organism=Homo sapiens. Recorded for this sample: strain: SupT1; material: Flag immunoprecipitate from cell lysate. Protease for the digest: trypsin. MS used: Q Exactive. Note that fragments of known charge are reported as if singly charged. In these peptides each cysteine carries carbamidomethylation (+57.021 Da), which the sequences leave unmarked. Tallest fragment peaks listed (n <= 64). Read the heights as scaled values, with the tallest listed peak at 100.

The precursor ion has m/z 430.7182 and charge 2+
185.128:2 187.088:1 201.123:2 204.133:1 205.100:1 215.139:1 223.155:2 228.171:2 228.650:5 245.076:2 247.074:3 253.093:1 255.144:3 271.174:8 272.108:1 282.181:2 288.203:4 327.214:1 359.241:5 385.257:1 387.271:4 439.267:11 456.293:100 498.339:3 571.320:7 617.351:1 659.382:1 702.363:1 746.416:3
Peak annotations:
288.20 y2 +LR
359.24 y3 +A
456.29 y4 +P
228.65 y4^2
571.32 y5 +D
702.36 y6 +M
271.17 y2-NH3
439.27 y4-NH3
272.11 b3-H2O
185.13 int(AL)
247.07 int(MD)
282.18 int(PAL)
Sequence: GTMDPALR
Chance of being right: 0.99
Could also be: none
Modified residues: none; Formula: C35H61N11O12S; Monoisotopic mass: 859.4222 Da; Precursor error: -0.4 ppm; Bonds covered: 5 of 7; Taxon: Homo sapiens; Order taken from the database: G1-T2, L7-R8